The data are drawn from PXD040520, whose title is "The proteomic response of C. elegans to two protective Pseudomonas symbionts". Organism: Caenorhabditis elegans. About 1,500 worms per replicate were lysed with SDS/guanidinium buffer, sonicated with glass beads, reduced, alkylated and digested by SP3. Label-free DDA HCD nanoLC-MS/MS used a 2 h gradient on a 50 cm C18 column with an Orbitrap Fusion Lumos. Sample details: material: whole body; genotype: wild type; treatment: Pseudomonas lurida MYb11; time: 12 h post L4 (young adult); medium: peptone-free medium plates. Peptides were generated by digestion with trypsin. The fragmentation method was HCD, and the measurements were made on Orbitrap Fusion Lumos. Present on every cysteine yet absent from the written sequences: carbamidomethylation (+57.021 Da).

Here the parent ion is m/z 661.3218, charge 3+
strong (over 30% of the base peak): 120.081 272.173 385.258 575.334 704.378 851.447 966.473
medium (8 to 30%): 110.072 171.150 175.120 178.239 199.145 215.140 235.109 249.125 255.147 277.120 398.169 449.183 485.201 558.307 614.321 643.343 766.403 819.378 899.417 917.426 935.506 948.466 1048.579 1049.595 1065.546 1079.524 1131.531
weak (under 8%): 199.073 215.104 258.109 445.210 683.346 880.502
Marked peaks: 120.081 imm. F | 171.150 a2 | 175.120 y1 | 199.145 b2 | 215.104 int VD | 249.125 int FE-28 | 255.147 y2-17 | 258.109 int EQ | 272.173 y2 | 277.120 int FE | 385.258 y3 | 558.307 y4-17 | 575.334 y4 | 614.321 b6 | 683.346 b7-18 | 704.378 y5 | 819.378 y14-17(2+) | 851.447 y6 | 899.417 b9-18 | 917.426 b9 | 948.466 y7-18 | 966.473 y7 | 1065.546 y8 | 1131.531 b11
Peptide candidates:
1. VVEQGTSSEVDFEW(+3.99)IPR - 90%
Modified residues: oxidation to kynurenine on W14 | Bond coverage: 10 of 16 | Source protein: Translocon-associated protein subunit alpha (trap-1, Q95XT5) | Protein positions: 215-231 | Neutral mass: 1980.944 Da | Order not shown by the fragments: E3-T6, S7-E9